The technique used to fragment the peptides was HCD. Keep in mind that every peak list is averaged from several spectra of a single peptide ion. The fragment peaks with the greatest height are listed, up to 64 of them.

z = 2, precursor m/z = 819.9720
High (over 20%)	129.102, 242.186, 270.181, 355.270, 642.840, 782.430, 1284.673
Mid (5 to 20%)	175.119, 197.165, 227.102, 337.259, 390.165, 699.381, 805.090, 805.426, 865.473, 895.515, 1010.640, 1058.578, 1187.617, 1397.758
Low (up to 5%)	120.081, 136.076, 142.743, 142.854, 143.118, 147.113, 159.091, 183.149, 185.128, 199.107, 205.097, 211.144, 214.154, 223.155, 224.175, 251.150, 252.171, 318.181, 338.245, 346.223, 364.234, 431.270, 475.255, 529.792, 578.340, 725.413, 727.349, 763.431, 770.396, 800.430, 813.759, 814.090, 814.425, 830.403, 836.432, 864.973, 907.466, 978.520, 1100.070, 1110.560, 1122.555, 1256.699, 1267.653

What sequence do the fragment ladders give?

For the precursor at m/z 819.9720 in charge state 2+, the neutral mass is 1637.929 Da.

The y series goes from the C-terminus, and its starting value is water plus a proton (19.018):
y1 175.119: +156.101 = R
y? 431.270: +256.151 = perhaps K + Q (order unknown)
y? 578.340: +147.070 = F
y? 725.413: +147.073 = F
y? 782.430: +57.017 = G
y? 895.515: +113.085 = L/I
y? 1058.578: +163.063 = Y
y? 1187.617: +129.039 = E
y? 1284.673: +97.056 = P
y? 1397.758: +113.085 = L/I
From the last y ion to the intact peptide (MH+): 241.18 = perhaps K + L/I (order unknown)

b series, read from the N-terminus, starting from a proton (1.007):
b2 242.186: +241.179 = perhaps K + L/I (order unknown)
b3 355.270: +113.084 = L/I

These singly charged ions give only part of the sequence: [241.179]LPEYLGFF[256.151]R. L = Leu or Ile.

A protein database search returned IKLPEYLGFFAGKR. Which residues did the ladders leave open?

241.179: IK, 241.179 by calculation
256.151: AGK, 256.154 by calculation
Its calculated mass is 1637.929 Da, and the precursor gives 1637.929.

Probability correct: 0.99
Peaks accounted for: immonium F 120.081, immonium Y 136.076, y1 175.119, int LP-CO 183.149, int PE-CO 199.107, int GF 205.097, int LP 211.144, b2-H2O 224.175, int PE 227.102, b2 242.186, int LGF 318.181, b3-H2O 337.259, b3-NH3 338.245, b3 355.270, int PEY 390.165, y4 431.270, y9²⁺ 529.792, y5 578.340, y11²⁺ 642.840, y12²⁺ 699.381, y6 725.413, y13²⁺ 763.431, y7 782.430, y8 895.515, y9 1058.578, y10 1187.617, y11-NH3 1267.653, y11 1284.673, y12 1397.758